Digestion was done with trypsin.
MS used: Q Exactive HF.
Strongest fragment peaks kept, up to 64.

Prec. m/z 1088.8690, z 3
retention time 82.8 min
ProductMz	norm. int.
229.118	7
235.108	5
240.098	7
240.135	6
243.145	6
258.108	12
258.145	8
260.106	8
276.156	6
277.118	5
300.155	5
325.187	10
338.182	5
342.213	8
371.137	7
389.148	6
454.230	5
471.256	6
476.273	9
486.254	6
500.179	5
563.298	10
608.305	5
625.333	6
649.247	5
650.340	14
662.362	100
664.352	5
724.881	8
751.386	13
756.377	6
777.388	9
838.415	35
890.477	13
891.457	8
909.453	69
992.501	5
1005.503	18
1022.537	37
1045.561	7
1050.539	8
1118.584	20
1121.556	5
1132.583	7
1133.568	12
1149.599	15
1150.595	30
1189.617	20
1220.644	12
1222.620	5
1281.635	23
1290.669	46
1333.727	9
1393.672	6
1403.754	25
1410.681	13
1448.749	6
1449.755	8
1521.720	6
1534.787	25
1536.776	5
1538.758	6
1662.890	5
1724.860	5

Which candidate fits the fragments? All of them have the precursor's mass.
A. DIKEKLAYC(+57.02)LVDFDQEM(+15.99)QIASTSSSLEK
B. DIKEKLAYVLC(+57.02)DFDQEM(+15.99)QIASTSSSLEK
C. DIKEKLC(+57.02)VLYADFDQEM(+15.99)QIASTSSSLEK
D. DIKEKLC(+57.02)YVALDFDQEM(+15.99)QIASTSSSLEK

Option: D; peptide: DIKEKLC(+57.02)YVALDFDQEM(+15.99)QIASTSSSLEK.

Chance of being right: 90%
What each peak is:
909.45  y9
1022.54  y10
838.42  y8
1150.60  y11
1005.50  y10-NH3
1149.60  b9
650.34  y6
751.39  y7
1133.57  y11-NH3
1220.64  b10
258.11  internal-QE
563.30  y5
1333.73  b11
476.27  y4
891.46  y9-H2O
1449.76  b12 13C
724.88  b12++
1050.54  b8
258.15  y2-H2O
229.12  b2
1132.58  b9-NH3
240.10  internal-QE-H2O
486.25  b4
1448.75  b12
276.16  y2
300.16  internal-ALD